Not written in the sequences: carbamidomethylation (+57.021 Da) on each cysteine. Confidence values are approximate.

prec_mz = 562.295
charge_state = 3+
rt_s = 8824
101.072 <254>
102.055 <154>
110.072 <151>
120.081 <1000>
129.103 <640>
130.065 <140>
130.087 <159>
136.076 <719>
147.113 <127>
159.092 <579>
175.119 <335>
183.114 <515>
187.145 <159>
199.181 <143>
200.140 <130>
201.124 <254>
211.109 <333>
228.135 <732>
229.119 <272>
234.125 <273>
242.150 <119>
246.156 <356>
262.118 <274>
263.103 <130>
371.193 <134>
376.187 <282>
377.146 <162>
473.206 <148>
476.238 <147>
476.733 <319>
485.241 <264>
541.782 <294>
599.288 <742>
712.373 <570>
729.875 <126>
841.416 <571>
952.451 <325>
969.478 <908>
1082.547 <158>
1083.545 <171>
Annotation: 175.119 y1 +R, 246.156 y2 +A, 599.288 y5 +SHE, 712.373 y6 +L, 841.416 y7 +E, 969.478 y8 +Q, 485.241 y8^2, 1082.547 y9 +I, 541.782 y9^2, 228.135 b2 +LN, 952.451 y8-NH3, 476.238 y8-H2O^2, 476.733 y8-NH3^2, 211.109 b2-NH3, 473.206 b4-NH3, 200.140 a2, 183.114 int(LS-H2O), 201.124 int(LS), 229.119 int(DL), 234.125 int(NF-CO), 242.150 int(IQ), 262.118 int(NF), 263.103 int(FD), 371.193 int(IQE), 376.187 int(FDL), 377.146 int(NFD), 101.072 imm. Q, 102.055 imm. E, 110.072 imm. H, 120.081 imm. F, 1083.545 y9+i
Peptide: LNFDLIQELSHEAR (secure, 99%)
Modifications: none | Molecular formula: C74H117N21O24 | Intensity explained: 79% | Bonds covered: 8 of 13 | Protein match: Myosin-binding protein C, cardiac-type (MYBPC3, Q14896)

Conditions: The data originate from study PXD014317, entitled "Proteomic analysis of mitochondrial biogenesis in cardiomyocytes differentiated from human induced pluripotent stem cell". Species listed for the study: Homo sapiens and Mus musculus. The sample: material: iPSC-derived cardiomyocytes; time: day 39 of differentiation; extract: mitochondria-enriched protein extract. The proteins underwent trypsin digestion. MS/MS acquired on Q Exactive.